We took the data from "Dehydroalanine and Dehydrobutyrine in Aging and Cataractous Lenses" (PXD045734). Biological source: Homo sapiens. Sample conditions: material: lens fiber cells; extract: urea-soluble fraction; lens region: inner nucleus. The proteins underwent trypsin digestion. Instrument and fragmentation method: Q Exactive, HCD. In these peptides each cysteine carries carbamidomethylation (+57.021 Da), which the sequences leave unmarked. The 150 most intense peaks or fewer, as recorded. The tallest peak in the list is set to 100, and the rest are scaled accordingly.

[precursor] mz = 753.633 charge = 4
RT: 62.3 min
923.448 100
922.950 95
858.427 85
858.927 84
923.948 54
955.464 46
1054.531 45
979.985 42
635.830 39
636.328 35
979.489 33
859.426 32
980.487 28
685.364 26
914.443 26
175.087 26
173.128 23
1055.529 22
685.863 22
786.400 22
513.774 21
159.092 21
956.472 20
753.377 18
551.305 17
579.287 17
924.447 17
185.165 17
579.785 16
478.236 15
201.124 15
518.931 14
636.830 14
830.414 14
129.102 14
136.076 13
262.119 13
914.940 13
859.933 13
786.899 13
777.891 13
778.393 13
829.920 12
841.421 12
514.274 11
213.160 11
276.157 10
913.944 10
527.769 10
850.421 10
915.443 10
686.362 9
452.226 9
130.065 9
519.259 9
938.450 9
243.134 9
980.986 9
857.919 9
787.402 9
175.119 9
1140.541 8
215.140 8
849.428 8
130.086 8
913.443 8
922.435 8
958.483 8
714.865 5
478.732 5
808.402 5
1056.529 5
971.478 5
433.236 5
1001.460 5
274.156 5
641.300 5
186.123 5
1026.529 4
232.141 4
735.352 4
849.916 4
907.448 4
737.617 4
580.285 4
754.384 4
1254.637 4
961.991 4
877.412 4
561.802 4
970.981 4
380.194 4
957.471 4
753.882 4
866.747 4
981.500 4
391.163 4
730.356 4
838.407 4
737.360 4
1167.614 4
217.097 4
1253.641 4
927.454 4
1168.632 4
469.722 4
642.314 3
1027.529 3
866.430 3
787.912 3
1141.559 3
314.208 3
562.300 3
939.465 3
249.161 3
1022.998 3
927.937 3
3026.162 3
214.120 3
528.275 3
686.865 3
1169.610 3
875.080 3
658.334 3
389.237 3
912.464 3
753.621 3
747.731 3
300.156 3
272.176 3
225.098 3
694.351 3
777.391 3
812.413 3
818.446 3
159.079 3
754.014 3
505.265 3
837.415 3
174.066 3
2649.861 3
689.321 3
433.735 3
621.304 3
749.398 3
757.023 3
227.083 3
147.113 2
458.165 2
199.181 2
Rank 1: FNEIHSLNVLEGSW[Oxidation]VLYELSNYRGR (90%)
Calculated monoisotopic mass: 3010.4937 Da
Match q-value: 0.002
Protein match: Gamma-crystallin D (CRYGD, P07320)
Protein positions: 118-142
Species: Homo sapiens
Order not shown by the fragments: F1-N2, S6-L7, Y17-E18, L19-N21
Assignments: 130.086 -> y3+++, 136.076 -> imm(Y), 159.092 -> imm(W), 173.128 -> int. SL-CO, 175.119 -> y1, 185.165 -> int. VL-CO, 186.123 -> int. NV-CO, 201.124 -> int. SL, 213.160 -> int. VL, 214.120 -> int. NV, 215.140 -> int. EI-CO, 225.098 -> int. HS, 232.141 -> y2, 243.134 -> int. EI, 262.119 -> b2, 276.157 -> y4++, 300.156 -> int. LEG, 380.194 -> int. EIH, 391.163 -> b3, 433.236 -> y7++, 433.735 -> y7++ iso1, 452.226 -> int. HSLN, 469.722 -> b8-NH3++, 478.236 -> b8++, 505.265 -> int. VLYE, 519.259 -> b9-NH3++, 527.769 -> b9++, 528.275 -> b9++ iso1, 551.305 -> y4, 579.287 -> y9++, 579.785 -> y9++ iso1, 580.285 -> y9++ iso2, 635.830 -> y10++, 636.328 -> y10++ iso1, 636.830 -> y10++ iso2, 641.300 -> b5, 685.364 -> y11++, 685.863 -> y11++ iso1, 686.362 -> y11++ iso2, 686.865 -> y11++ iso3, 735.352 -> y6-NH3, 777.391 -> y12-H2O++, 777.891 -> y12-NH3++, 778.393 -> y12-NH3++ iso1, 786.400 -> y12++, 786.899 -> y12++ iso1, 787.402 -> y12++ iso2, 829.920 -> y13++, 830.414 -> y13++ iso1, 841.421 -> b7, 849.428 -> y14-H2O++, 849.916 -> y14-NH3++, 858.427 -> y14++, 858.927 -> y14++ iso1, 859.426 -> y14++ iso2, 859.933 -> y14++ iso3, 913.944 -> y15-H2O++, 914.443 -> y15-NH3++, 914.940 -> y15-NH3++ iso1, 915.443 -> y15-NH3++ iso2, 922.950 -> y15++, 923.448 -> y15++ iso1, 923.948 -> y15++ iso2, 924.447 -> y15++ iso3, 927.454 -> b23+++, 955.464 -> b8, 956.472 -> b8 iso1, 957.471 -> b8 iso2, 970.981 -> y16-NH3++, 971.478 -> y16-NH3++ iso1, 979.489 -> y16++, 979.985 -> y16++ iso1, 980.487 -> y16++ iso2, 980.986 -> y16++ iso3, 1054.531 -> b9, 1055.529 -> b9 iso1, 1056.529 -> b9 iso2, 1140.541 -> y9-NH3, 1167.614 -> b10, 1253.641 -> y10-NH3, 1254.637 -> y21++